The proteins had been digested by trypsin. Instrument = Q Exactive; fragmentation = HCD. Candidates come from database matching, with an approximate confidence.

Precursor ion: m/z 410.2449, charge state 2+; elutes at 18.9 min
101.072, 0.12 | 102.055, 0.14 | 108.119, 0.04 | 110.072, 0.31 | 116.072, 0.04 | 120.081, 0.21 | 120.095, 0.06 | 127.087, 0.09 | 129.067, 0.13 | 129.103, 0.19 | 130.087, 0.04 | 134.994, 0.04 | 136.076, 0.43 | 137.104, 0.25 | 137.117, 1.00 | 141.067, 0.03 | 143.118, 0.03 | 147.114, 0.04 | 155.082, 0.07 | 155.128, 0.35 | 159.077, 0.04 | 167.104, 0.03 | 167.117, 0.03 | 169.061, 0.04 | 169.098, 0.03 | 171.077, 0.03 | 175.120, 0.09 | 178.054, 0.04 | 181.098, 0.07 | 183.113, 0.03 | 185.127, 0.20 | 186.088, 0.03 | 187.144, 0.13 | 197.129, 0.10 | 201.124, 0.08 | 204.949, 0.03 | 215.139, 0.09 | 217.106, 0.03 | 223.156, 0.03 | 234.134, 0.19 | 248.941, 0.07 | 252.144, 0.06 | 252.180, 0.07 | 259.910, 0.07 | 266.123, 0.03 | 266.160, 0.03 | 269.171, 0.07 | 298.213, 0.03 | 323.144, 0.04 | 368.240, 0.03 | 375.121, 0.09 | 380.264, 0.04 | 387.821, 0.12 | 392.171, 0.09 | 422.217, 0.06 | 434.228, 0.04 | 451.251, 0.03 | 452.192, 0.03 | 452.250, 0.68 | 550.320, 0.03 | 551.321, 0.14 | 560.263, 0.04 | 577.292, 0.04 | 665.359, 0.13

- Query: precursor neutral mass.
  818.475 Da, found by subtracting 1.00728 from the m/z and multiplying the difference by 2.

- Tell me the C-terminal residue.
  Lysine [K].

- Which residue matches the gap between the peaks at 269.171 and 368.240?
  Spacing 99.069 -> valine (V), residue mass 99.068.

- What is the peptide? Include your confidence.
  * R[Label:13C(6)15N(4)]GLDVNK[Label:13C(6)15N(2)] | 95%

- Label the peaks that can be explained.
  y1 (155.128); y2 (269.171); y3 (368.240); b4 (452.250); b5 (551.321); b6 (665.359); y1-18 (137.117); y2-17 (252.144)